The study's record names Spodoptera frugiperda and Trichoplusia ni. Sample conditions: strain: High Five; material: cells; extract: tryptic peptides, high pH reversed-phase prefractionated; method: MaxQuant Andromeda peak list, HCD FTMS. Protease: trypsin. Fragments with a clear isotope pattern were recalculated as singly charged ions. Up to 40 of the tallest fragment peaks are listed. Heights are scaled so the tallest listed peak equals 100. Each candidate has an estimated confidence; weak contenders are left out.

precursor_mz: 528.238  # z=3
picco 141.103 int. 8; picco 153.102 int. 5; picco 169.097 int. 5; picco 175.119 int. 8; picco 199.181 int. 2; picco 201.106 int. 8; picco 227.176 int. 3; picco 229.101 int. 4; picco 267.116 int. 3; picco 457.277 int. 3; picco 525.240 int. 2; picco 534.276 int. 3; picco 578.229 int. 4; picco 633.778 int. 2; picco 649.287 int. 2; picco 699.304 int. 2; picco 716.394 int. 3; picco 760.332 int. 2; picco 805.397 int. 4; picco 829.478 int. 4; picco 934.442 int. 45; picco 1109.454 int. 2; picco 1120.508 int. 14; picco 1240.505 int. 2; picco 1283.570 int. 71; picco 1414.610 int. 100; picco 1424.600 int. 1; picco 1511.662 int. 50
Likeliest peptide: APMYADERDLMDR (very high, 99%)
Elemental formula: C65H103N19O23S2
Intensity explained: 91%
Bond coverage: 9 of 12
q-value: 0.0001
Protein match: RNA-binding protein 4.1-like isoform X1 (LOC113504925, A0A7E5WR67)
Protein positions: 208-220
Species: Trichoplusia ni
Precursor neutral mass: 1581.692 Da
Order not shown by the fragments: R8-D9, L10-D12
Ion assignments: 175.119 -> y(1), 534.276 -> y(4), 805.397 -> y(6), 934.442 -> y(7), 525.240 -> y(8)++, 1120.508 -> y(9), 1283.570 -> y(10), 1414.610 -> y(11), 1511.662 -> y(12), 169.097 -> b(2), 633.778 -> y(10)-NH3++, 141.103 -> a(2), 201.106 -> int PM-CO, 229.101 -> int PM, 578.229 -> int PMYAD